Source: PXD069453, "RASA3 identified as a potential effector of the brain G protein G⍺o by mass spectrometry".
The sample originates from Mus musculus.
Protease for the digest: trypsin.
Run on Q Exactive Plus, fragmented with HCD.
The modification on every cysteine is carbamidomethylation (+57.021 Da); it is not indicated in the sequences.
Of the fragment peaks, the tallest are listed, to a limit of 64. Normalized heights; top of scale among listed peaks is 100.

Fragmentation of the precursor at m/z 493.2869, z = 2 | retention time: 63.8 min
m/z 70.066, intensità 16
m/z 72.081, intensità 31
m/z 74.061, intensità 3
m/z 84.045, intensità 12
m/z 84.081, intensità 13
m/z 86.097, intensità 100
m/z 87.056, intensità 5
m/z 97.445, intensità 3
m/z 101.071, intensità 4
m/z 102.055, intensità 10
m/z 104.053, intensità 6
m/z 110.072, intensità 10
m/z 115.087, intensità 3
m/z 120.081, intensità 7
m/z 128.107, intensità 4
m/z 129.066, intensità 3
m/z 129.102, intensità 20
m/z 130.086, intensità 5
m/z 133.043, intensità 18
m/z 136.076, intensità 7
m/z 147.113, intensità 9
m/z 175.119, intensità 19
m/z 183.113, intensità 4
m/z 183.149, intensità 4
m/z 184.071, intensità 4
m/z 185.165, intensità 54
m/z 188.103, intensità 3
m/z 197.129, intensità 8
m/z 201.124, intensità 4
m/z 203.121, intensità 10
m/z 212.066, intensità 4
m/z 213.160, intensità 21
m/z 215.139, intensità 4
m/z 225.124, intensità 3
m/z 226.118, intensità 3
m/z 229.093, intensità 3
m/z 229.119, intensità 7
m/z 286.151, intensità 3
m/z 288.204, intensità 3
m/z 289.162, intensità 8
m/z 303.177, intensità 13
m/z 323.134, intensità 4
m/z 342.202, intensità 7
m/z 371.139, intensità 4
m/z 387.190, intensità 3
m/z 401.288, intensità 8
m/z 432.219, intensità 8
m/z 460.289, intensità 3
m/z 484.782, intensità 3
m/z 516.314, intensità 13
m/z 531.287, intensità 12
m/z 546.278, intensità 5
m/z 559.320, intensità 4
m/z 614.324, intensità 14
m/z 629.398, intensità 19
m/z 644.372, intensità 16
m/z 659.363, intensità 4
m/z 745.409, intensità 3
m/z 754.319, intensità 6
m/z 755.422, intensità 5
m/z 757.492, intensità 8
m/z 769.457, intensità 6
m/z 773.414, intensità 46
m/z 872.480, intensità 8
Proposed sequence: IVELVEQR
Probability correct: 0.99
Could also be: none
Modified residues: none; Formula: C43H76N12O14; Monoisotopic mass: 984.5604 Da; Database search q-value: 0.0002; Protein's organism: Mus musculus; Measured neutral mass: 984.559 Da
Assigned peaks: 72.081 (immonium V) | 84.045 (immonium E-18) | 86.097 (immonium L/I) | 101.071 (immonium Q) | 102.055 (immonium E) | 175.119 (y1) | 185.165 (a2) | 201.124 (VE-28 internal) | 213.160 (b2) | 229.119 (VE internal) | 286.151 (y2-17) | 303.177 (y2) | 342.202 (b3) | 432.219 (y3) | 531.287 (y4) | 644.372 (y5) | 773.414 (y6) | 872.480 (y7)